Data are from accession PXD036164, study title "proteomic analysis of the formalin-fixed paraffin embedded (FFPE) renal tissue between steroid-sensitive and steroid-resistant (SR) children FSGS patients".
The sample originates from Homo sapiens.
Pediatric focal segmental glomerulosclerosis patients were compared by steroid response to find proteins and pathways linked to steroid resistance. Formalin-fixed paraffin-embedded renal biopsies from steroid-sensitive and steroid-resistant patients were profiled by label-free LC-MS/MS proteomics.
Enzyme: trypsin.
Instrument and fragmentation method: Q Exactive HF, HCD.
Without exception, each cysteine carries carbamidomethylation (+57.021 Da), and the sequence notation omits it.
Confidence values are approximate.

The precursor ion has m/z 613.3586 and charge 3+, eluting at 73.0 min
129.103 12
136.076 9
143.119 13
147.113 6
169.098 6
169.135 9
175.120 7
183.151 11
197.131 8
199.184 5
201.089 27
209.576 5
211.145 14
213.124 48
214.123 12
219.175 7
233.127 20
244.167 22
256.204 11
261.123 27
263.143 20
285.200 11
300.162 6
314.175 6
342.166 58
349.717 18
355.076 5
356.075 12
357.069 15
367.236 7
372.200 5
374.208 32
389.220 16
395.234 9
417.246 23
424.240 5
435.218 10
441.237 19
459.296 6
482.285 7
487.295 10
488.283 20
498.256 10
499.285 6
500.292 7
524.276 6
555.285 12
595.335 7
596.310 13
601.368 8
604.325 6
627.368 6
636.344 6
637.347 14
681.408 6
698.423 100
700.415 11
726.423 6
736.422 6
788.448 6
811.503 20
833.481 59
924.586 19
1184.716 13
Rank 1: (+27.99)-IAEVGGVPYLLPLVNQK, probability 0.90
Elemental formula: C86H140N20O24; Calculated monoisotopic mass: 1837.0349 Da; Mass error: +10.3 ppm; Backbone bonds with an ion: 13 of 16; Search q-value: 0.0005; Species: Homo sapiens; Order not fixed by the main ion series: I1-A2, P8-Y9, N15-Q16
Fragment ions:
y1-H2O 129.103
immonium Y 136.076
y1 147.113
int(VP-CO) 169.135
int(LP-CO) 183.151
int(VP) 197.131
int(AE) 201.089
int(LP) 211.145
b2 213.124
int(PY-CO) 233.127
int(PY) 261.123
a3 314.175
b3 342.166
y6 2+ 349.717
int(PYL) 374.208
y3 389.220
b4 441.237
int(PYLL) 487.295
y4 488.283
b5 498.256
b6 555.285
y5 601.368
b7-H2O 636.344
y6 698.423
y7 811.503
y8 924.586
y10 1184.716